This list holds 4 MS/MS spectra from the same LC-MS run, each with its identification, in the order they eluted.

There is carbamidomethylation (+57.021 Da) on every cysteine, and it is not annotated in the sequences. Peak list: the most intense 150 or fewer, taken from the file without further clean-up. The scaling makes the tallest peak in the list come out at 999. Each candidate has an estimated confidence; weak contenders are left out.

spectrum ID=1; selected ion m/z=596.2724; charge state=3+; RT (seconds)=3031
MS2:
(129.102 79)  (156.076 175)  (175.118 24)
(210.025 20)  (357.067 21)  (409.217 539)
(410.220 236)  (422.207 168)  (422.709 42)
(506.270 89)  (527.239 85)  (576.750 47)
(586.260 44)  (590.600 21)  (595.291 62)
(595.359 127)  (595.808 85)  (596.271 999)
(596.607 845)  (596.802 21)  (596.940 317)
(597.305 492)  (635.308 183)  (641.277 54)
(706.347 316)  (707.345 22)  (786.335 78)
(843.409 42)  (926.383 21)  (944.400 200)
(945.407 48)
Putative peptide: ARQDDAEASHAEFPSR
Estimated probability: 90%
Modified residues: none
Precursor error: -4.3 ppm
Intensity explained: 65%
Backbone bonds with an ion: 7 of 15
Protein's organism: Pseudomonas putida
Peak annotations: 175.118 = y1, 506.270 = y4, 635.308 = y5, 706.347 = y6, 843.409 = y7, 422.207 = y7^2, 586.260 = b5, 786.335 = b7, 944.400 = b9, 576.750 = b11^2, 641.277 = b12^2, 926.383 = b9-H2O, 590.600 = parent-NH3^3, 596.271 = parent^3, 422.709 = y7^2 13C, 596.607 = parent^3 13C, 596.940 = parent^3 13C2, 707.345 = y6 13C, 945.407 = b9 13C

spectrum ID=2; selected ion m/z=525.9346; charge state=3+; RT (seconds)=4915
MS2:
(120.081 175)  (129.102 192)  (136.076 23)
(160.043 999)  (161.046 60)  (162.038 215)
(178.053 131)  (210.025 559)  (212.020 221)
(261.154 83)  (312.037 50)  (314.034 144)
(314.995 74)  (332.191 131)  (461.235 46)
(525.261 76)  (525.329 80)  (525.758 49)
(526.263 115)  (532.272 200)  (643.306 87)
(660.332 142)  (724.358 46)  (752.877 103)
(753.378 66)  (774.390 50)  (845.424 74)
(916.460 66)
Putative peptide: AGFDRLNAAQAEAGGK
Estimated probability: 99%
Modified residues: none
Precursor error: +1.2 ppm
Intensity explained: 34%
Backbone bonds with an ion: 9 of 15
Protein's organism: Pseudomonas putida
Peak annotations: 261.154 = y3, 332.191 = y4, 461.235 = y5, 532.272 = y6, 660.332 = y7, 724.358 = y14^2, 752.877 = y15^2, 774.390 = b7, 845.424 = b8, 916.460 = b9, 129.102 = y1-H2O, 643.306 = y7-NH3, 120.081 = Imm-F, 753.378 = y15^2 13C

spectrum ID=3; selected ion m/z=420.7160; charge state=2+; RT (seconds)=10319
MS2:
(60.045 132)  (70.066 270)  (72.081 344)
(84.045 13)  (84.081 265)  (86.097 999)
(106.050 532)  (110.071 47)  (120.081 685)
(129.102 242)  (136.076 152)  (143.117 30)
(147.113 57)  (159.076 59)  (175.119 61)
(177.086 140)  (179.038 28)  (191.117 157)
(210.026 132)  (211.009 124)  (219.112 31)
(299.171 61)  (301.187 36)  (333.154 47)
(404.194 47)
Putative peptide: AFNALFAS
Estimated probability: 98%
Modified residues: none
Precursor error: -0.4 ppm
Intensity explained: 62%
Backbone bonds with an ion: 5 of 7
Protein's organism: Pseudomonas putida
Peak annotations: 106.050 = y1, 177.086 = y2, 219.112 = b2, 333.154 = b3, 404.194 = b4, 159.076 = y2-H2O, 191.117 = a2, 299.171 = internal-NAL, 60.045 = Imm-S, 86.097 = Imm-L/I, 120.081 = Imm-F

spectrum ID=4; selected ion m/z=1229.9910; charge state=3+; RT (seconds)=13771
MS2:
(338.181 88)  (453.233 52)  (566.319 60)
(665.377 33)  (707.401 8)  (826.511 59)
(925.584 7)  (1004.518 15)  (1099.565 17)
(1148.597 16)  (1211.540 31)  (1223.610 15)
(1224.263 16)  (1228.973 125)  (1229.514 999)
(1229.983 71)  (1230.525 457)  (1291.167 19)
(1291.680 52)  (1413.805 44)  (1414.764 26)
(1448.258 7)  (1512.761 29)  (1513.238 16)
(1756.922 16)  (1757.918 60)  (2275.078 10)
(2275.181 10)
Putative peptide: (-17.03)-QVIELVQSLNPRPGSQIESSEPEYVVPDVIVRK
Estimated probability: 90%
Modified residues: cyclisation to pyroglutamate on the N-terminus
Precursor error: -0.2 ppm
Intensity explained: 16%
Backbone bonds with an ion: 8 of 32
Protein's organism: Pseudomonas putida
Peak annotations: 826.511 = y7, 925.584 = y8, 1413.805 = y12, 707.401 = y12^2, 1291.167 = y23^2, 1448.258 = y26^2, 453.233 = b4, 566.319 = b5, 665.377 = b6, 2275.181 = b21, 1229.983 = parent^3

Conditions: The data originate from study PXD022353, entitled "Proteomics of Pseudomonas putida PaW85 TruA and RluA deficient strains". The origin of the sample is Pseudomonas putida KT2440. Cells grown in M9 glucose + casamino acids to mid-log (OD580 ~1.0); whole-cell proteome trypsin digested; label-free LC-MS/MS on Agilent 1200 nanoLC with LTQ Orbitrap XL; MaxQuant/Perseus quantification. Conditions of this sample: strain: PaW85 (KT2440 isogenic); material: whole cells; genotype: rluA deletion; medium: M9 glucose + casamino acids; time: mid-log phase. Proteins were proteolysed with trypsin. The instrument used was LTQ Orbitrap XL.